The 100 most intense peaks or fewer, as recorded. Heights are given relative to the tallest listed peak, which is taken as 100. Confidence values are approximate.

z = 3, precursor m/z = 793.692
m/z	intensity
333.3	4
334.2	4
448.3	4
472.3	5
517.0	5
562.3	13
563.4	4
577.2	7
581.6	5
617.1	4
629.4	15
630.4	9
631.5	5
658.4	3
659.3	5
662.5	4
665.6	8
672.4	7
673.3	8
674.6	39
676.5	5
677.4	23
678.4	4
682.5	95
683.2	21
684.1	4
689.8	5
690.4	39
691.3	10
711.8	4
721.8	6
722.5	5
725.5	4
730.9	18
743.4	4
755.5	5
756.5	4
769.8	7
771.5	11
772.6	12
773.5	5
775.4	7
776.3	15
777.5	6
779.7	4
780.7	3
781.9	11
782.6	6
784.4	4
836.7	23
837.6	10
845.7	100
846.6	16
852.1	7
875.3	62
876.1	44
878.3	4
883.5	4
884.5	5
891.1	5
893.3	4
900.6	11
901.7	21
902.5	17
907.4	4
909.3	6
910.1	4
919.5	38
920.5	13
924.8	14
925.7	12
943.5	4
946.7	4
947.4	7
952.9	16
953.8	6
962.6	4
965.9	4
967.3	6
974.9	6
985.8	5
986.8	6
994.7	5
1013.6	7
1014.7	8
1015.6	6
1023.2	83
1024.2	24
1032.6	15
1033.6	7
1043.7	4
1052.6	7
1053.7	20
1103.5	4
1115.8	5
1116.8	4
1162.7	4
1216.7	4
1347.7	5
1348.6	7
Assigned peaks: 333.3 = y3, 448.3 = y4, 562.3 = y5, 563.4 = y5 isotope, 672.4 = b6-H2O, 674.6 = b12++, 677.4 = y6, 678.4 = y6 isotope, 683.2 = y12++, 690.4 = b6, 691.3 = b6 isotope, 836.7 = y15-H2O++, 845.7 = y15++, 884.5 = b8-H2O, 900.6 = b16-H2O++, 919.5 = y8, 920.5 = y8 isotope, 994.7 = y18++, 1032.6 = y9, 1033.6 = y9 isotope, 1162.7 = b10, 1347.7 = b12
Sequence: FEDGQLPDLM(+15.99)NAIEIDNN(+0.98)GTR
Est. probability: 0.80
Observed mass: 2378.054 Da

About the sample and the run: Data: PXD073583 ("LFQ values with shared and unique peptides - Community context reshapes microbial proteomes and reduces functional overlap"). The sample: medium: YCFA medium. Cleavage enzyme: trypsin. Note that fragmentation was by CID. Expect fragment mass errors of up to 0.5 m/z.